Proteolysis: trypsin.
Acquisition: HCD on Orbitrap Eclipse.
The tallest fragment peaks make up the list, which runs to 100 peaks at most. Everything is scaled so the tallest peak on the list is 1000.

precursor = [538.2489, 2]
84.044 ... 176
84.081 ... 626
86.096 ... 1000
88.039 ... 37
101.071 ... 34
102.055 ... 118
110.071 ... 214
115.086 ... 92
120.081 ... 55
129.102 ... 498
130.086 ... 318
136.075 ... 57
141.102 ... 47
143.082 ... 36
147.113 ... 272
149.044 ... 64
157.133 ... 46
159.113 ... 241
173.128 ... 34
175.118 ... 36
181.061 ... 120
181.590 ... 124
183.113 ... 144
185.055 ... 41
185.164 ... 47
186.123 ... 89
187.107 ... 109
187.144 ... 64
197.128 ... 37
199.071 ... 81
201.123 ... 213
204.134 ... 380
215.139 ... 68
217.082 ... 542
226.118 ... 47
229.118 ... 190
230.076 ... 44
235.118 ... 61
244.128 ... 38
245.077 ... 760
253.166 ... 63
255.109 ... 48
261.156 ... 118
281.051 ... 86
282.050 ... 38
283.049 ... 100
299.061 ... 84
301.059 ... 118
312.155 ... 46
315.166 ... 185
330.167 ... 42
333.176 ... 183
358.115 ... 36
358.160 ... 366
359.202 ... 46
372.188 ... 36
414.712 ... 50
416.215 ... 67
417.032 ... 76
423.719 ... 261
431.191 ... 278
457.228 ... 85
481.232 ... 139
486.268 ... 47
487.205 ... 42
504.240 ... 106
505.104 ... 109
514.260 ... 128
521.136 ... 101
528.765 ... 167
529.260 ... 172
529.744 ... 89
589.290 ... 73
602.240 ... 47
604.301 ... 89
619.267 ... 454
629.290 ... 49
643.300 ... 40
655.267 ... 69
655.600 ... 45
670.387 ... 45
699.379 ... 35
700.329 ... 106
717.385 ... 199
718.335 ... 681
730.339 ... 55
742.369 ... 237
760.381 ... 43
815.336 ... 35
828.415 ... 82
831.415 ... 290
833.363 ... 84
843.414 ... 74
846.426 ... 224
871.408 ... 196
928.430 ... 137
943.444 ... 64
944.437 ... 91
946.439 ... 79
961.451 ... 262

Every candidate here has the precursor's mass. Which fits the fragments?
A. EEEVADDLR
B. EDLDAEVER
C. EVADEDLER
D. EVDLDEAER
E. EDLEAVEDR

E
Matching b and y ions: 4 for A, 7 for B, 3 for C, 6 for D and 9 for E.

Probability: 0.95
Peak identities: 84.04 imm(E-H2O) | 86.10 imm(L/I) | 88.04 imm(D) | 102.06 a1 | 175.12 y1 | 217.08 a2 | 245.08 b2 | 330.17 a3 | 358.16 b3 | 416.22 y7^2+ | 487.21 b4 | 529.74 parent-NH3^2+ | 589.29 y5 | 700.33 y6-H2O | 718.34 y6 | 831.42 y7 | 928.43 y8-H2O | 946.44 y8
Probable co-eluting peptide: LDELRDEGK (2+, m/z 537.77): 147.11 y1 | 204.13 y2 | 229.12 b2 | 333.18 y3 | 604.30 y5 | 717.39 y6 | 742.37 b6 | 846.43 y7 | 871.41 b7 | 961.45 y8